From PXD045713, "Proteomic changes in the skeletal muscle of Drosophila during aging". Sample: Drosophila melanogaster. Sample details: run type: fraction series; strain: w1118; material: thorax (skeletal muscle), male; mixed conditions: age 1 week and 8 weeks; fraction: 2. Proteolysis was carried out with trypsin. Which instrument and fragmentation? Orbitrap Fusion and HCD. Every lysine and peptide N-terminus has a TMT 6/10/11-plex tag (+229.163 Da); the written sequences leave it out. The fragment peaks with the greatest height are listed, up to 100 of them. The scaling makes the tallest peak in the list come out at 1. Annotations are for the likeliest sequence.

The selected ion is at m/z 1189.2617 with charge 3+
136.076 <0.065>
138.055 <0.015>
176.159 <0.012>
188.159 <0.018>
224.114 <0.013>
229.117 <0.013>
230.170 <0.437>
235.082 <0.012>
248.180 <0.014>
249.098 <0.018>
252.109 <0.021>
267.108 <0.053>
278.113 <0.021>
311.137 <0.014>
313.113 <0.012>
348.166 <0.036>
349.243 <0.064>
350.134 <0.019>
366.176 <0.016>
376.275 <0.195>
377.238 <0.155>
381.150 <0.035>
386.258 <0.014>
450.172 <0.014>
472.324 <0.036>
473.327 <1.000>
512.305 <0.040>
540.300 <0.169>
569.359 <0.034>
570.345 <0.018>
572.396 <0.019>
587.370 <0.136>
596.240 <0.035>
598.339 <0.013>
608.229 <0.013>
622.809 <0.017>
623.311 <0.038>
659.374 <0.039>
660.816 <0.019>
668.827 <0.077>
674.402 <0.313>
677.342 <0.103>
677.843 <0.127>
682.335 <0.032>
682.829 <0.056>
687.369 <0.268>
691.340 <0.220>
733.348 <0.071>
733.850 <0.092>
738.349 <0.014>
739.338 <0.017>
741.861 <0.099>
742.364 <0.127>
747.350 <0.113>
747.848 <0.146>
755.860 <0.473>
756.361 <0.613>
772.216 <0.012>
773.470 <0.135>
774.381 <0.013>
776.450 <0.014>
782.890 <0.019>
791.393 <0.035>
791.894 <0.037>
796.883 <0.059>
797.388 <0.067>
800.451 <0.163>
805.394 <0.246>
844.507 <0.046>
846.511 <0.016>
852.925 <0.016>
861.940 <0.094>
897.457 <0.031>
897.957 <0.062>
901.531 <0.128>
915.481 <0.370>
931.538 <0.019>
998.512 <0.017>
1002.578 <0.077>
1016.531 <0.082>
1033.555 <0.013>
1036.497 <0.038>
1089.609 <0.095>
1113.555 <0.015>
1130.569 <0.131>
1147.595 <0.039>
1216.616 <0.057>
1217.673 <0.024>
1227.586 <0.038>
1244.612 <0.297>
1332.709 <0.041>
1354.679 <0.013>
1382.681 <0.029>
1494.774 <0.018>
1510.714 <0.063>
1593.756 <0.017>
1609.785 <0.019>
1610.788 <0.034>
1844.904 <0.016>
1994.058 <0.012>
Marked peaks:
- immonium Y, 136.08
- int NH-CO, 224.11
- int ID, 229.12
- whole tag, 230.17
- int HE-H2O, 249.10
- int NH, 252.11
- int HE, 267.11
- int YN, 278.11
- int YF, 311.14
- int HEV-H2O, 348.17
- a1, 349.24
- int AYD, 350.13
- int HEV, 366.18
- y1, 376.28
- b1, 377.24
- int NHE, 381.15
- y2, 473.33
- a2, 512.31
- b2, 540.30
- y3-H2O, 569.36
- y3-NH3, 570.35
- y3, 587.37
- a3, 659.37
- y4, 674.40
- b9-H2O^2+, 682.34
- b9-NH3^2+, 682.83
- b3, 687.37
- b9^2+, 691.34
- b10-NH3^2+, 747.35
- b10-NH3^2+ iso1, 747.85
- b10^2+, 755.86
- b10^2+ iso1, 756.36
- y5, 773.47
- b11-NH3^2+, 796.88
- b11-NH3^2+ iso1, 797.39
- b4, 800.45
- b11^2+, 805.39
- y6, 844.51
- b12-H2O^2+, 852.93
- b12^2+, 861.94
- b13^2+, 897.46
- b13^2+ iso1, 897.96
- y7, 901.53
- b5, 915.48
- b6-H2O, 998.51
- y8, 1002.58
- b6, 1016.53
- b15^2+, 1036.50
- y9, 1089.61
- b7, 1130.57
- a8, 1216.62
- y10, 1217.67
- b8-NH3, 1227.59
- b8, 1244.61
- y12, 1494.77
- b10, 1510.71
- b11, 1609.79
- b11 iso1, 1610.79
Sequences that fit:
1. FYFIDTNNHEVLAYDYNQSTGAVSNPK | very high, 98%
Modifications: only the fixed ones; Chemical formula: C156[13C]8H239N37[15N]2O50; Bond coverage: 24 of 26; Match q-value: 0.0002; Protein match: Regucalcin (smp-30, H8F4T3); Position in protein: 174-200; Species: Drosophila melanogaster; Measured neutral mass: 3564.763 Da